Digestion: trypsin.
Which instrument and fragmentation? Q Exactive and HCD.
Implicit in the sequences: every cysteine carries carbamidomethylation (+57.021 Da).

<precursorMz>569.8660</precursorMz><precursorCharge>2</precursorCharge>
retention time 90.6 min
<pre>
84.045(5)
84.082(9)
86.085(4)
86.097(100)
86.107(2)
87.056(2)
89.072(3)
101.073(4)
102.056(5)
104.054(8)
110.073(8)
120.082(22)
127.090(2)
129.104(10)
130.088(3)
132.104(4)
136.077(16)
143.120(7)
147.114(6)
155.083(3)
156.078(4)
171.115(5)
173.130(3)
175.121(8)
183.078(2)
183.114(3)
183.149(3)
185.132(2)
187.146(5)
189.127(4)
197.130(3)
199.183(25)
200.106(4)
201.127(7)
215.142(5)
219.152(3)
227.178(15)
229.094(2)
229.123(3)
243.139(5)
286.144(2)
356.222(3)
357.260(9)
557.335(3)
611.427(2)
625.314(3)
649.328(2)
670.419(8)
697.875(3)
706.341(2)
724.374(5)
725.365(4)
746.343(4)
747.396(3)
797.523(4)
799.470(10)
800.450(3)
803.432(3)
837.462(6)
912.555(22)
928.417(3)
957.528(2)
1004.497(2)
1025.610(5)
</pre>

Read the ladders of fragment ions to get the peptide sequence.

The uncharged mass of the precursor at m/z 569.8660 (2+) is 1137.717 Da.

From a start of water plus a proton (19.018), the y ions read from the C-terminal end:
y1 147.114: +128.096 = K
y3 357.260: +210.146 = possibly L/I + P (order not shown)
y5 557.335: +200.075 = possibly A + E (order not shown)
y6 670.419: +113.084 = L/I
y7 799.470: +129.051 = E
y8 912.555: +113.085 = L/I
The whole peptide (MH+) lies 226.17 above the last y ion, matching a gap consistent with L/I + L/I

That gives <226.17>LEL<200.075><210.146>K; these steps do not settle the rest. Leu and Ile weigh the same, so both are written L.

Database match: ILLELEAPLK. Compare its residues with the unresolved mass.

IL accounts for the 226.17 gap (calc. 226.168).
EA accounts for the 200.075 gap (calc. 200.080).
PL accounts for the 210.146 gap (calc. 210.137).
Whole peptide: calculated 1137.701 Da, measured 1137.717.

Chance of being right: 0.99
Peak identities: 147.114 y1 | 357.260 y3 | 557.335 y5 | 670.419 y6 | 799.470 y7 | 912.555 y8 | 1025.610 y9 | 227.178 b2 | 129.104 y1-H2O | 130.088 y1-NH3 | 199.183 a2 | 215.142 int(LE-CO) | 243.139 int(LE) | 356.222 int(LLE) | 84.045 imm E-H2O | 84.082 imm K-NH3 | 86.097 imm L/I | 102.056 imm E